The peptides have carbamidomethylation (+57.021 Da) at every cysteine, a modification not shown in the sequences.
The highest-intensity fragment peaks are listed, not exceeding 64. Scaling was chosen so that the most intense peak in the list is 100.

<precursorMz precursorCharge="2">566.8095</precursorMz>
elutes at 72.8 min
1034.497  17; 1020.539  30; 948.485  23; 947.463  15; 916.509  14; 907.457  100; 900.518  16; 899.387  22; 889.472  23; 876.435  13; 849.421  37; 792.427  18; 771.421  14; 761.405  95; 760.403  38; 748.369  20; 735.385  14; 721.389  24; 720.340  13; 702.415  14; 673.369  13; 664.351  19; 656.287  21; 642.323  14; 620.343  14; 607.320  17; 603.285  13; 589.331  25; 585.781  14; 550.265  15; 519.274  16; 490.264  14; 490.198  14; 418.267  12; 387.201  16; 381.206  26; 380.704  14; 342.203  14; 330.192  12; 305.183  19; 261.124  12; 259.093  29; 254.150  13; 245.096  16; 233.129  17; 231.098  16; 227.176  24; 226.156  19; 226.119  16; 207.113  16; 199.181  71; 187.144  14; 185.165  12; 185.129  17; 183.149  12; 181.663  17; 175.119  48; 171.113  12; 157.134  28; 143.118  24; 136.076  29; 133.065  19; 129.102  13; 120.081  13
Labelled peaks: y1+ +R 175.119 | y5+ 607.320 | y6+ +Q 735.385 | y7+ +N 849.421 | y8+ +V 948.485 | b2+ +AL 185.129 | a2+ 157.134 | imm. F 120.081
Possible peptides:
  ALVNQGFLDR (99%)
Mods: none | Chemical formula: C50H81N15O15 | Calculated monoisotopic mass: 1131.6037 Da | Bonds covered: 5 of 9 | From protein: Uncharacterized protein Rv0959 (Rv0959, P9WKN1) | Species: Mycobacterium tuberculosis | Observed mass: 1131.604 Da
Further peaks fit a co-eluting peptide: ILDATMAIASK (2+, m/z 567.32): b2+ 227.176 | y3+ 305.183 | b3+ 342.203 | y4+ 418.267 | y6+ 620.343 | y7+ 721.389 | y8+ 792.427 | y9+ 907.457 | y10+ 1020.539

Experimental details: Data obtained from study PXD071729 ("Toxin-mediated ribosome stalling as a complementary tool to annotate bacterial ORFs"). organism=Mycobacterium tuberculosis H37Rv. The study uses induction of the ribosome-stalling toxin VapC4 in Mycobacterium tuberculosis to find newly synthesized proteins and help annotate open reading frames. A vapC4 expression plasmid was induced (or not) with anhydrotetracycline in a parental strain and a vapBC4 deletion strain, and nascent proteins were labelled and enriched. The protease here was trypsin. Recorded on Orbitrap Eclipse.